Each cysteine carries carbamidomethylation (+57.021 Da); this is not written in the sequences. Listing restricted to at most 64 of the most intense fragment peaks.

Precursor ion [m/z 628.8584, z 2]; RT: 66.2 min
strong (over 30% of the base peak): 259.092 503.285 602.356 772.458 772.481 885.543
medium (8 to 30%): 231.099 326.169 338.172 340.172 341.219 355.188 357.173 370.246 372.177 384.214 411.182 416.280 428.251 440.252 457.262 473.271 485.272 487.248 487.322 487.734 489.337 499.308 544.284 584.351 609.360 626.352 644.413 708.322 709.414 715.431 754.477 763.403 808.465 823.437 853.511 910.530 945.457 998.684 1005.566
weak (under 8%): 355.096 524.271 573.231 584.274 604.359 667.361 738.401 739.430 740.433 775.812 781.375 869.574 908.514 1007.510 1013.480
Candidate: EELIGIN(deam)AGIVK (confident, 99%)
Mods: deamidation on N7
Chemical formula: C56H97N13O19
Calculated mass: 1255.7024 Da
Share of listed intensity explained: 39%
Cleavages seen: 7 of 11
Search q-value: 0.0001
From protein: Malate dehydrogenase (mdh, A5FHP3)
Protein positions: 89-100
Protein's organism: Flavobacterium johnsoniae
Observed mass: 1255.702 Da
Residues the ladder does not order: G9-K12
Peak annotations:
* 231.099 = a_2
* 259.092 = b_2
* 341.219 = internal-AGIV
* 372.177 = b_3
* 416.280 = y_4
* 487.322 = y_5
* 524.271 = b_5-H2O
* 602.356 = y_6
* 715.431 = y_7
* 772.458 = y_8
* 885.543 = y_9

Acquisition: The analysed material came from Flavobacterium johnsoniae. Digested with trypsin. Note that the instrument was timsTOF Pro.